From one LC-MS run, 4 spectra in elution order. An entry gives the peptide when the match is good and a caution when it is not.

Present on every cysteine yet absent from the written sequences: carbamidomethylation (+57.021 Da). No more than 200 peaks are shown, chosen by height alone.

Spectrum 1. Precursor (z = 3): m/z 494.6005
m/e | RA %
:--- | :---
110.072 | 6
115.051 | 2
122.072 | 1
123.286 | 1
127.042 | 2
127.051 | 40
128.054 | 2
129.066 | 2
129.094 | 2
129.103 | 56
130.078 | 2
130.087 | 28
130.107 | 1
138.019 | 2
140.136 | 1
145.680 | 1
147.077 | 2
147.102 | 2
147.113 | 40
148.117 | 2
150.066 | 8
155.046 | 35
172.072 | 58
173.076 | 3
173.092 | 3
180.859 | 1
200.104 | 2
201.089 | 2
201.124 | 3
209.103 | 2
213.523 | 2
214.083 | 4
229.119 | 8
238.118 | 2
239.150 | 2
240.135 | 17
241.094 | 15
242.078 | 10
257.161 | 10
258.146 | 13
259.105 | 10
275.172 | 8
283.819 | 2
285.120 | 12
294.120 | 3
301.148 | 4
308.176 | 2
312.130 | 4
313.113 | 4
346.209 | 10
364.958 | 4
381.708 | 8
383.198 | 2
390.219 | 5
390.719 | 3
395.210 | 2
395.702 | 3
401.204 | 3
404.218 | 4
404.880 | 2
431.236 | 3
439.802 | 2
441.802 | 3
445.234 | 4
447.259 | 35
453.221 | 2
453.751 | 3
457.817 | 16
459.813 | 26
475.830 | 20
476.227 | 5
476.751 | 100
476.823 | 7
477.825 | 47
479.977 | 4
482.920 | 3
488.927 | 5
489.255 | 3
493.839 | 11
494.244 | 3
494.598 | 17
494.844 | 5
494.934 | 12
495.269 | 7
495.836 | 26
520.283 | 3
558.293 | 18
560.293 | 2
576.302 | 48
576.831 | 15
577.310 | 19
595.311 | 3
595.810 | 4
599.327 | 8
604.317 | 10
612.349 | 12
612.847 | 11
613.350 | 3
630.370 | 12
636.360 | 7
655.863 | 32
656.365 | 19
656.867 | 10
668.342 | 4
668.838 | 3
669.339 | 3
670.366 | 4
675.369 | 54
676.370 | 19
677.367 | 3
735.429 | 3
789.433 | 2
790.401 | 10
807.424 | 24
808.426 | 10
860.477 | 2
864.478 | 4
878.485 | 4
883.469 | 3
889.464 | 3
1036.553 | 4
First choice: GNSALRAHVETAQK
Est. probability: 99%
Error: +3.4 ppm | Protein: Leucine-rich repeat-containing protein 57 (LRRC57, Q8N9N7) | Taxon: Homo sapiens | Precursor neutral mass: 1480.780 Da | Order not shown by the fragments: G1-N2
What each peak is: 147.113 -> y1, 275.172 -> y2, 346.209 -> y3, 447.259 -> y4, 576.302 -> y5, 675.369 -> y6, 883.469 -> y8, 520.283 -> y9++, 576.831 -> y10++, 612.349 -> y11++, 655.863 -> y12++, 172.072 -> b2, 259.105 -> b3, 599.327 -> b6, 670.366 -> b7, 807.424 -> b8, 404.218 -> b8++, 453.751 -> b9++, 604.317 -> b12++, 668.342 -> b13++, 129.103 -> y1-H2O, 130.087 -> y1-NH3, 257.161 -> y2-H2O, 258.146 -> y2-NH3, 558.293 -> y5-H2O, 155.046 -> b2-NH3, 241.094 -> b3-H2O, 242.078 -> b3-NH3, 312.130 -> b4-H2O, 313.113 -> b4-NH3, 790.401 -> b8-NH3, 395.210 -> b8-H2O++, 395.702 -> b8-NH3++, 889.464 -> b9-NH3, 445.234 -> b9-NH3++, 595.311 -> b12-H2O++, 488.927 -> parent-NH3+++, 494.598 -> parent+++, 173.092 -> int TA, 200.104 -> int AQ, 201.124 -> int VE-CO, 209.103 -> int AH, 229.119 -> int VE, 401.204 -> int VETA, 110.072 -> immonium H, 130.107 -> y1-H2O iso1, 148.117 -> y1 iso1, 173.076 -> b2 iso1, 494.934 -> parent+++ iso1, 495.269 -> parent+++ iso2, 577.310 -> y5 iso1, 595.810 -> b12-H2O++ iso1, 612.847 -> y11++ iso1, 613.350 -> y11++ iso2, 656.365 -> y12++ iso1, 656.867 -> y12++ iso2, 668.838 -> b13++ iso1, 669.339 -> b13++ iso2, 676.370 -> y6 iso1, 808.426 -> b8 iso1

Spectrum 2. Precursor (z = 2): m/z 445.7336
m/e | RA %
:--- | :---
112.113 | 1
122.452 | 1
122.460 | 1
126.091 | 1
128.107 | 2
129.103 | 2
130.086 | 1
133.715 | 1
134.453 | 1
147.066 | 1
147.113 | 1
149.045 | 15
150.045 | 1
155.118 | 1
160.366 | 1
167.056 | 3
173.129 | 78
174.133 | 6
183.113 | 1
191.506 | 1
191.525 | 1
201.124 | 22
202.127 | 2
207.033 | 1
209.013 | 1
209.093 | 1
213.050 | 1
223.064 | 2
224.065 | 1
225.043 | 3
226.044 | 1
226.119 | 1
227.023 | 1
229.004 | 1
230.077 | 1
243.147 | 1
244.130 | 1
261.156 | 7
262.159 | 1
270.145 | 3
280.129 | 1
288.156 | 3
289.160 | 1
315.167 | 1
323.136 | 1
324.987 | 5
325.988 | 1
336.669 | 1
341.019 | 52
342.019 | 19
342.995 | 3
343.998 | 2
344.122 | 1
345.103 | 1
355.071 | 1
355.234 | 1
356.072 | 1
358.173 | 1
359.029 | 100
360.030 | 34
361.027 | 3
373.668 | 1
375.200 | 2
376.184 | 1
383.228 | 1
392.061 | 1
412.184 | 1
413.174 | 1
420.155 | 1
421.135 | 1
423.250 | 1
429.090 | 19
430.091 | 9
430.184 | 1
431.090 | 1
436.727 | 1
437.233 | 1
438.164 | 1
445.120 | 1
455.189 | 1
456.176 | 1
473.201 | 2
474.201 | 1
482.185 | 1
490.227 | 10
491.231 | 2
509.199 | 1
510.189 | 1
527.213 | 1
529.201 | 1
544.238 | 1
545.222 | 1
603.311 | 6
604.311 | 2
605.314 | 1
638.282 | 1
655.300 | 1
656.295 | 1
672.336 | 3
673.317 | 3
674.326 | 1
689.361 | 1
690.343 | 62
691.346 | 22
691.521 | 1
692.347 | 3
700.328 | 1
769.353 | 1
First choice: SLSLNN[+0.9840]NK
Est. probability: 60%
Lower-ranked matches: SLSLN[+0.9840]NNK (35%)
Protein: Leucine-rich repeat-containing protein 57 (LRRC57, Q8N9N7) | Taxon: Homo sapiens | Precursor neutral mass: 889.453 Da
What each peak is, taking the likeliest candidate: 147.113 -> y1, 261.156 -> y2, 376.184 -> y3, 490.227 -> y4, 603.311 -> y5, 690.343 -> y6, 201.124 -> b2, 288.156 -> b3, 129.103 -> y1-H2O, 130.086 -> y1-NH3, 243.147 -> y2-H2O, 244.130 -> y2-NH3, 358.173 -> y3-H2O, 473.201 -> y4-NH3, 672.336 -> y6-H2O, 673.317 -> y6-NH3, 336.669 -> y6-H2O++, 183.113 -> b2-H2O, 270.145 -> b3-H2O, 383.228 -> b4-H2O, 173.129 -> a2, 436.727 -> parent-H2O++, 230.077 -> int NN[+0.9840], 315.167 -> int SLN, 344.122 -> int NN[+0.9840]N, 174.133 -> a2 iso1, 202.127 -> b2 iso1, 262.159 -> y2 iso1, 289.160 -> b3 iso1, 474.201 -> y4-NH3 iso1, 491.231 -> y4 iso1, 604.311 -> y5 iso1, 605.314 -> y5 iso2, 674.326 -> y6-NH3 iso1, 691.346 -> y6 iso1, 692.347 -> y6 iso2

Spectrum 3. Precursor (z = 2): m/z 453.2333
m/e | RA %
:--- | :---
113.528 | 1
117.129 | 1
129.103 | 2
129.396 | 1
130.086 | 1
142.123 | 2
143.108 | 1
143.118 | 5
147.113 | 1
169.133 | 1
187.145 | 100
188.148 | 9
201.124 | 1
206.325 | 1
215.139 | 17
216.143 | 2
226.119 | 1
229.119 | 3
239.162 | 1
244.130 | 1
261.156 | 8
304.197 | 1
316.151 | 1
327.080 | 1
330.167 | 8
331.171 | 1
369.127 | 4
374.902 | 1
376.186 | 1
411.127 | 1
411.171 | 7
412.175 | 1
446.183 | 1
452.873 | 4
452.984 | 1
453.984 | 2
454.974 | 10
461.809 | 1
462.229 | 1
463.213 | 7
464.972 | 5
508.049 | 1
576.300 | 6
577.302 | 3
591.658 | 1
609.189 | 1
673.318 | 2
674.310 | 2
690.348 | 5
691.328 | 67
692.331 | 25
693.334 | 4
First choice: TIDLSN[+0.9840]NK
Est. probability: 95%
Error: +2.1 ppm | Protein: Leucine-rich repeat-containing protein 57 (LRRC57, Q8N9N7) | Taxon: Homo sapiens | Precursor neutral mass: 904.452 Da | Order not shown by the fragments: T1-I2
What each peak is: 147.113 -> y1, 261.156 -> y2, 376.186 -> y3, 463.213 -> y4, 576.300 -> y5, 691.328 -> y6, 215.139 -> b2, 330.167 -> b3, 129.103 -> y1-H2O, 130.086 -> y1-NH3, 244.130 -> y2-NH3, 673.318 -> y6-H2O, 187.145 -> a2, 201.124 -> int LS, 229.119 -> int ID, 316.151 -> int DLS, 188.148 -> a2 iso1, 216.143 -> b2 iso1, 331.171 -> b3 iso1, 577.302 -> y5 iso1, 692.331 -> y6 iso1, 693.334 -> y6 iso2

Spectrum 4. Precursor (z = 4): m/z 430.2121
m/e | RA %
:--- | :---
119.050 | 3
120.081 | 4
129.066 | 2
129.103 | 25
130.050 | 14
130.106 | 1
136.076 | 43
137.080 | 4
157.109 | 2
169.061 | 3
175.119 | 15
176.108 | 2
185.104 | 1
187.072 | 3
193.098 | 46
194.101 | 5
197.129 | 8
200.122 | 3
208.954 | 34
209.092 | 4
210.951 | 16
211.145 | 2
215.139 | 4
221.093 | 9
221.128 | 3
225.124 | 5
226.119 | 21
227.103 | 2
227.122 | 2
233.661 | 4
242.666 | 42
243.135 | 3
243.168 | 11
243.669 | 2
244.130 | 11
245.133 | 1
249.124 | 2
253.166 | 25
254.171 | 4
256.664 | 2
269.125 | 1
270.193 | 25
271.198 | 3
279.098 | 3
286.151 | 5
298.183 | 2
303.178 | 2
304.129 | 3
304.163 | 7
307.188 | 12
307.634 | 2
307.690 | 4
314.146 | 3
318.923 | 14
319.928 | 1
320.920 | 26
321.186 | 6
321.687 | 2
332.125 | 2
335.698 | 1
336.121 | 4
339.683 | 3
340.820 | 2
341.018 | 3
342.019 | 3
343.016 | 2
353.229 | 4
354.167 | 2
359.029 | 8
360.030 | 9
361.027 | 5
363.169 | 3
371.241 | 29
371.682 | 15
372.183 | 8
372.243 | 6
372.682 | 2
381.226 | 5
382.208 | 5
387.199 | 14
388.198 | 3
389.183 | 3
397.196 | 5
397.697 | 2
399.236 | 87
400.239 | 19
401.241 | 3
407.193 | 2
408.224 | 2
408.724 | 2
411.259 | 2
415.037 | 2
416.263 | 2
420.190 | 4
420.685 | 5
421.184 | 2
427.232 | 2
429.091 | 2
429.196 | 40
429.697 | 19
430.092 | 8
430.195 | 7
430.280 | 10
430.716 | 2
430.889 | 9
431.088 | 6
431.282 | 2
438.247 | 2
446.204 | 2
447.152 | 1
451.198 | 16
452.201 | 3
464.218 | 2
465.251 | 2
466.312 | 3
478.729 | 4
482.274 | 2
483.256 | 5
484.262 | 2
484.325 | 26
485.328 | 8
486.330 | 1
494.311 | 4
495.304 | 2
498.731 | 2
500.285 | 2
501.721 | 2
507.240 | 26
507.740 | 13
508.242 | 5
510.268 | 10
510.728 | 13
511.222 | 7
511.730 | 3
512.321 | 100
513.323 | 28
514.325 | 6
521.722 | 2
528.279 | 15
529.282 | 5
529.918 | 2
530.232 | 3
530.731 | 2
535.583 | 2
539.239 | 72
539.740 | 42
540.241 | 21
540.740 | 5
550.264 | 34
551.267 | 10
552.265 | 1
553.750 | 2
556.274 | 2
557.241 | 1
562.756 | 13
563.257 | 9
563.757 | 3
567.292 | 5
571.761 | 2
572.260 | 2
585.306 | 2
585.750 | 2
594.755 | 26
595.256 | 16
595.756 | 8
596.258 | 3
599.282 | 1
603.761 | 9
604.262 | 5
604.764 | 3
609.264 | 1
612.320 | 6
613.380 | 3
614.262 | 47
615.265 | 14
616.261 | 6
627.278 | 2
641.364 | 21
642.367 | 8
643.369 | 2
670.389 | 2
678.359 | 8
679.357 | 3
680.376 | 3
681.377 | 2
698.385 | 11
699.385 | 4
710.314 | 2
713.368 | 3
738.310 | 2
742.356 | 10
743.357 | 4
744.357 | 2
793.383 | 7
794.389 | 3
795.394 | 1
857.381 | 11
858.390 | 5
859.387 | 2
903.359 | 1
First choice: LRELEGYDKYM[+15.9949]ER
Est. probability: 99%
Error: +3.0 ppm | Protein: Leucine-rich repeat-containing protein 57 (LRRC57, Q8N9N7) | Taxon: Homo sapiens | Precursor neutral mass: 1716.819 Da | Order not shown by the fragments: none
What each peak is: 175.119 -> y1, 304.163 -> y2, 451.198 -> y3, 614.262 -> y4, 307.634 -> y4++, 742.356 -> y5, 371.682 -> y5++, 857.381 -> y6, 510.728 -> y7++, 340.820 -> y7+++, 539.239 -> y8++, 603.761 -> y9++, 535.583 -> y12+++, 270.193 -> b2, 399.236 -> b3, 200.122 -> b3++, 512.321 -> b4, 256.664 -> b4++, 641.364 -> b5, 321.186 -> b5++, 698.385 -> b6, 157.109 -> y1-H2O, 286.151 -> y2-H2O, 387.199 -> y3-CH4SO, 550.264 -> y4-CH4SO, 678.359 -> y5-CH4SO, 339.683 -> y5-CH4SO++, 363.169 -> y5-NH3++, 793.383 -> y6-CH4SO, 420.190 -> y6-H2O++, 420.685 -> y6-NH3++, 478.729 -> y7-CH4SO++, 501.721 -> y7-H2O++, 507.240 -> y8-CH4SO++, 530.232 -> y8-H2O++, 571.761 -> y9-CH4SO++, 594.755 -> y9-H2O++, 253.166 -> b2-NH3, 381.226 -> b3-H2O, 382.208 -> b3-NH3, 494.311 -> b4-H2O, 680.376 -> b6-H2O, 371.241 -> a3, 484.325 -> a4, 670.389 -> a6, 169.061 -> int EG-H2O, 187.072 -> int EG, 193.098 -> int GY-CO, 215.139 -> int EL-CO, 221.093 -> int GY, 225.124 -> int EL-H2O, 243.135 -> int EL, 244.130 -> int DK, 279.098 -> int YD, 336.121 -> int GYD, 407.193 -> int YDK, 429.196 -> int ELEG, 464.218 -> int GYDK, 528.279 -> int RELE, 136.076 -> immonium Y, 137.080 -> immonium Y iso1, 194.101 -> int GY-CO iso1, 245.133 -> int DK iso1, 254.171 -> b2-NH3 iso1, 271.198 -> b2 iso1, 321.687 -> b5++ iso1, 372.183 -> y5++ iso1, 372.243 -> a3 iso1, 372.682 -> y5++ iso2, 400.239 -> b3 iso1, 401.241 -> b3 iso2, 421.184 -> y6-NH3++ iso1, 430.195 -> int ELEG iso1, 452.201 -> y3 iso1, 485.328 -> a4 iso1, 486.330 -> a4 iso2, 507.740 -> y8-CH4SO++ iso1, 508.242 -> y8-CH4SO++ iso2, 513.323 -> b4 iso1, 514.325 -> b4 iso2, 529.282 -> int RELE iso1, 530.731 -> y8-H2O++ iso1, 539.740 -> y8++ iso1, 540.241 -> y8++ iso2, 540.740 -> y8++ iso3, 551.267 -> y4-CH4SO iso1, 552.265 -> y4-CH4SO iso2, 572.260 -> y9-CH4SO++ iso1, 595.256 -> y9-H2O++ iso1, 595.756 -> y9-H2O++ iso2, 596.258 -> y9-H2O++ iso3, 604.262 -> y9++ iso1, 604.764 -> y9++ iso2, 615.265 -> y4 iso1, 642.367 -> b5 iso1, 643.369 -> b5 iso2, 679.357 -> y5-CH4SO iso1, 681.377 -> b6-H2O iso1, 699.385 -> b6 iso1, 743.357 -> y5 iso1, 744.357 -> y5 iso2, 794.389 -> y6-CH4SO iso1, 795.394 -> y6-CH4SO iso2, 858.390 -> y6 iso1, 859.387 -> y6 iso2

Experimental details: Organism(s): Homo sapiens. Enzyme: trypsin. Note that fragmentation was by HCD.